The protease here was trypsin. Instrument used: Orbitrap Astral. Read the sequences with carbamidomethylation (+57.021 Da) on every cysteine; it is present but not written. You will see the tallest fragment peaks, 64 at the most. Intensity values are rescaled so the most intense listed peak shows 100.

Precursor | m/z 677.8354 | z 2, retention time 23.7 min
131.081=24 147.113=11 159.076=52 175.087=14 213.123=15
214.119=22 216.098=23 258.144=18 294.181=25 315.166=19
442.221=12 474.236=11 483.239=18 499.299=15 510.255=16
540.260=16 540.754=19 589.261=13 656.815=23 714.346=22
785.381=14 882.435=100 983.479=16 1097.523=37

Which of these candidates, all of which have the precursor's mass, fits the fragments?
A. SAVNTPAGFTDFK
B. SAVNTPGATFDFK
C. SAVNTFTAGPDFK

SAVNTPAGFTDFK (A). Matched ions (b and y): 10 for A, 8 for B and 7 for C.

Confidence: high, 99%
Fragment assignments:
* 147.113 = y1
* 294.181 = y2
* 510.255 = y4
* 714.346 = y6
* 785.381 = y7
* 882.435 = y8
* 983.479 = y9
* 1097.523 = y10
* 159.076 = b2
* 258.144 = b3
* 483.239 = y9-H2O^2+
* 540.260 = y10-H2O^2+
* 540.754 = y10-NH3^2+
* 131.081 = a2
* 214.119 = int(VN)
* 216.098 = int(NT)
* 315.166 = int(VNT)
* 474.236 = int(PAGFT)
* 589.261 = int(PAGFTD)